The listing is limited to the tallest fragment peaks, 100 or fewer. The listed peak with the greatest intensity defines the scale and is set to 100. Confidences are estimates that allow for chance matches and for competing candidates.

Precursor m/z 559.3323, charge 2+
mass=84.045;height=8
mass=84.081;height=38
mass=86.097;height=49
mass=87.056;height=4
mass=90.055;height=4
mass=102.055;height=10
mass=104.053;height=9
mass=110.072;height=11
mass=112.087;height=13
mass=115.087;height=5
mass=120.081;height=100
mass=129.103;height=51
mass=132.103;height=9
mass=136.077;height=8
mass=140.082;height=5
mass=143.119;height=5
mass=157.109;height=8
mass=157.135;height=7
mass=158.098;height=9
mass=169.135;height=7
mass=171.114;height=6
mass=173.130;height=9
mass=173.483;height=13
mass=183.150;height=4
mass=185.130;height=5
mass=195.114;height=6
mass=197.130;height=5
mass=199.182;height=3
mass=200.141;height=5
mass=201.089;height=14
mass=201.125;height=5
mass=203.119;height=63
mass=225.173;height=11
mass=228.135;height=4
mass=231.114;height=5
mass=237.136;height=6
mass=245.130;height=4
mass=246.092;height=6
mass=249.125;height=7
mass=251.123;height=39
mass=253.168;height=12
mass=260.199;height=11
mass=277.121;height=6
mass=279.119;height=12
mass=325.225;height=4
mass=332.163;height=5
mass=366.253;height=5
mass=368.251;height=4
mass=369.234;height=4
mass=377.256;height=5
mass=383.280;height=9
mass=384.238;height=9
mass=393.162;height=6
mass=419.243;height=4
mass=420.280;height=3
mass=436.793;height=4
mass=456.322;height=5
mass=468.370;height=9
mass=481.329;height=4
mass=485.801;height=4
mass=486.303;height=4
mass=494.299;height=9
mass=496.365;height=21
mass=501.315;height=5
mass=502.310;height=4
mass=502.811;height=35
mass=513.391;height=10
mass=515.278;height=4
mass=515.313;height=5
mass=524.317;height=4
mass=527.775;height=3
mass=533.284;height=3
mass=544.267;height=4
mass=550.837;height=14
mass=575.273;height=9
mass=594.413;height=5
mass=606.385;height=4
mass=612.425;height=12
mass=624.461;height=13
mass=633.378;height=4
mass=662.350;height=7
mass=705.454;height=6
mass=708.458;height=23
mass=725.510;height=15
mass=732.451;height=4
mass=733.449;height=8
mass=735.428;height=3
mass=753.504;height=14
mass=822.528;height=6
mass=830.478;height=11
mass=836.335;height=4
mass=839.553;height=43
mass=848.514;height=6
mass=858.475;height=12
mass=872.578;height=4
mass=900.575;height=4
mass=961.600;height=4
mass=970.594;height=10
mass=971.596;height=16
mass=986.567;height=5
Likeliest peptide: FMNIRPVKL [high]
Modified residues: none; Elemental formula: C52H88N14O11S; Calculated monoisotopic mass: 1116.6478 Da; Error: +2.0 ppm; Matched intensity: 41%; Backbone bonds with an ion: 7 of 8; Source protein: 2'-5'-oligoadenylate synthase 3 (OAS3, Q9Y6K5); Neutral mass: 1116.650 Da
Fragment matches: immonium F = 120.081, immonium L/I = 86.097, y7 = 839.553, a2 = 251.123, immonium K-NH3 = 84.081, y6 = 725.510, immonium R-NH3 = 112.087, b2 = 279.119, b7 = 858.475, y5 = 612.425, a7 = 830.478, y2 = 260.199, y8 = 970.594, internal NIR = 384.238, immonium M = 104.053, y1 = 132.103, b5 = 662.350, b3 = 393.162, y7-NH3 = 822.528, b8 = 986.567, y4 = 456.322, y8(2+) iso1 = 486.303, internal MNIR = 515.278, internal PVK = 325.225, y8(2+) = 485.801, internal RPVK = 481.329, immonium N = 87.056, y7(2+) = 420.280
Apparently also in the isolation window: RLLLKEFEA, 2+, precursor 559.83. Ions: y1 = 90.055, b3 = 383.280, b4 = 496.365, b5 = 624.461, b6 = 753.504, b7 = 900.575

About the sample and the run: This one is from Homo sapiens. Sample conditions: run type: fraction series; strain: SK-N-MC expressing HLA-A*02:01; material: cells; health: Ewing sarcoma; treatment: interferon gamma; dose: 100 IU/mL; time: 24 h; extract: HLA class I peptides (bb7.2 immunoprecipitation); fraction: 4. The experiment did not involve protease digestion of the sample. Which instrument and fragmentation? Orbitrap Fusion and HCD.